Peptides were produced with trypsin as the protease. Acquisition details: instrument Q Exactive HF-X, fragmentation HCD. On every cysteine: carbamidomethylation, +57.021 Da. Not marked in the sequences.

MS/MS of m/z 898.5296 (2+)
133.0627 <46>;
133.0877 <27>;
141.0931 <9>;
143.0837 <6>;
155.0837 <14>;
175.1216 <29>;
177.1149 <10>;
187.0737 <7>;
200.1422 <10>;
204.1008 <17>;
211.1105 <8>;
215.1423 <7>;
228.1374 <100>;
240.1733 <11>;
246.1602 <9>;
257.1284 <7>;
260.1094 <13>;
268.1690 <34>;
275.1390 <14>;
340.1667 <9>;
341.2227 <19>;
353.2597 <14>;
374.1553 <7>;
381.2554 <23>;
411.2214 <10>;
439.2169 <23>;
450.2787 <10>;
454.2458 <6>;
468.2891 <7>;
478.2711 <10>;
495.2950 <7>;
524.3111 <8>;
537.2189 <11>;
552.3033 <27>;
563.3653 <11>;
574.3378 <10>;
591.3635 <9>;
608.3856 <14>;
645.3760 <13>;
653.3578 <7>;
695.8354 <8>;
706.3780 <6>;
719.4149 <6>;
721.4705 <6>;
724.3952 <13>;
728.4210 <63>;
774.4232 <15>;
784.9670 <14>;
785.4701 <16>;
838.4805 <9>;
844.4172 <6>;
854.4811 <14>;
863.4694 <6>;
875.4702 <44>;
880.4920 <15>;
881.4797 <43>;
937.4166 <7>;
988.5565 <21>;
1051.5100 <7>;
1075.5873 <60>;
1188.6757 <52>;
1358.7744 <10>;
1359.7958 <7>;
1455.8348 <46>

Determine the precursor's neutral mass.
Neutral mass = 2 × (m/z − 1.00728) = 1795.045 Da.

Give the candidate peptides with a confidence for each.
LNLPGILSITEASQIAR
Match confidence: firm, 99%
Close rivals: n/a

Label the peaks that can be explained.
internal-PG at 155.0837 | y(1) at 175.1216 | a(2) at 200.1422 | b(2)-NH3 at 211.1105 | internal-IT at 215.1423 | b(2) at 228.1374 | y(2) at 246.1602 | internal-LPG at 268.1690 | b(3) at 341.2227 | internal-LPGI at 381.2554 | internal-PGILS at 468.2891 | b(5)-NH3 at 478.2711 | b(5) at 495.2950 | y(5) at 574.3378 | b(6)-NH3 at 591.3635 | b(6) at 608.3856 | y(6) at 645.3760 | y(14)-H2O^2+ at 719.4149 | b(7) at 721.4705 | y(14)^2+ at 728.4210 | y(7) at 774.4232 | y(15)^2+ at 784.9670 | y(15)^2+ isotope at 785.4701 | y(8) at 875.4702 | y(9) at 988.5565 | y(10) at 1075.5873 | y(11) at 1188.6757 | y(13) at 1358.7744 | y(14) at 1455.8348

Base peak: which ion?
m/z 228.1374, ion b(2), the first 2 residues (LN), charge 1+.

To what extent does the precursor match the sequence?
Compared with the calculated m/z (898.5175), the error amounts to +13.5 ppm.